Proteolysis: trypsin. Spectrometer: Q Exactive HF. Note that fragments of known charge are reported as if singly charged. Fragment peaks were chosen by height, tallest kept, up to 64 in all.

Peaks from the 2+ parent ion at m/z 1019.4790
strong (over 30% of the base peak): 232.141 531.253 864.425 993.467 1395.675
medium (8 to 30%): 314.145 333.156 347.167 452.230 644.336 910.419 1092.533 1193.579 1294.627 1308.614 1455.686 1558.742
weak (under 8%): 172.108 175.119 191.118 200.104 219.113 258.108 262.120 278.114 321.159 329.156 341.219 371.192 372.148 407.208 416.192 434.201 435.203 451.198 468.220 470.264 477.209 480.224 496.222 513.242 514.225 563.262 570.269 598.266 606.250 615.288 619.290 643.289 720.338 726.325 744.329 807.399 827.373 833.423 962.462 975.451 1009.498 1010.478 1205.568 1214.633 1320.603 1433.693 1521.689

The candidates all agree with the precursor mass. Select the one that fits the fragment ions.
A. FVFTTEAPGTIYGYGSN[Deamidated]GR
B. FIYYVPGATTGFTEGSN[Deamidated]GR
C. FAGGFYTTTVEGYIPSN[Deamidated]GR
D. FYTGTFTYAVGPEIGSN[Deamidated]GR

Option C. Number of matched b and y ions: 4 for A, 4 for B, 19 for C and 5 for D.

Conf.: 0.99
Ion assignments:
- y1, 175.119
- a2, 191.118
- b2, 219.113
- y2, 232.141
- int(GGF), 262.120
- y3-H2O, 329.156
- b4, 333.156
- y3, 347.167
- y4-H2O, 416.192
- y4, 434.201
- a5, 452.230
- b5, 480.224
- y5-H2O, 513.242
- y5-NH3, 514.225
- y5, 531.253
- a6, 615.288
- b6, 643.289
- y6, 644.336
- b7-H2O, 726.325
- b7, 744.329
- y7, 807.399
- b8-H2O, 827.373
- y8, 864.425
- y9-H2O, 975.451
- y9, 993.467
- precursor-H2O^2+, 1010.478
- y10, 1092.533
- y11, 1193.579
- y12, 1294.627
- y13, 1395.675
- y14, 1558.742